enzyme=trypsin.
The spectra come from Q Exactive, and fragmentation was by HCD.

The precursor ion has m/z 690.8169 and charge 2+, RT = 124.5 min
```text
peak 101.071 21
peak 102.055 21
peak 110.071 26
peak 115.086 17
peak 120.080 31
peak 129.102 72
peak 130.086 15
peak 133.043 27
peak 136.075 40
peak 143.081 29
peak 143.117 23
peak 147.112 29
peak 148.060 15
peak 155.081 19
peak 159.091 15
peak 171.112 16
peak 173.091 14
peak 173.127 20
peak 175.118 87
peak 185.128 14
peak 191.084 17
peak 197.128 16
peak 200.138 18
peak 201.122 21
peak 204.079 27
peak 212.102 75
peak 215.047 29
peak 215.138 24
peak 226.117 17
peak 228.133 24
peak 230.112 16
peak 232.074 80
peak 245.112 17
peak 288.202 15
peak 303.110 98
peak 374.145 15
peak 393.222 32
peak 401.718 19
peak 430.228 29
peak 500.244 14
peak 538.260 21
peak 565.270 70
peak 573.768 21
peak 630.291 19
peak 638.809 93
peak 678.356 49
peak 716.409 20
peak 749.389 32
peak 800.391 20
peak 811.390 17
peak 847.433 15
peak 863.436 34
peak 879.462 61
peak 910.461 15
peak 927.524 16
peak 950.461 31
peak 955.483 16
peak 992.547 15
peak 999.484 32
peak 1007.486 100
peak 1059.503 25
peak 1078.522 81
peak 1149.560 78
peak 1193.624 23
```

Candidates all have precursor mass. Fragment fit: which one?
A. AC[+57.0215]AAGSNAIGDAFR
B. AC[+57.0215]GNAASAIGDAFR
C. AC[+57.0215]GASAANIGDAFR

A, i.e. AC[+57.0215]AAGSNAIGDAFR. Matched b and y fragment ions: 13 for A, 7 for B and 7 for C.

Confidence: confident
Ion assignments: 1007.486 y(10), 303.110 b(3), 175.118 y(1), 1078.522 y(11), 232.074 b(2), 1149.560 y(12), 565.270 y(5), 678.356 y(6), 863.436 y(8), 393.222 y(3), 749.389 y(7), 120.080 imm F, 950.461 y(9), 143.081 internal-AA, 133.043 imm C(cam), 204.079 a(2), 143.117 internal-IG-CO, 115.086 internal-AA-CO, 171.112 internal-IG, 374.145 b(4), 185.128 internal-AI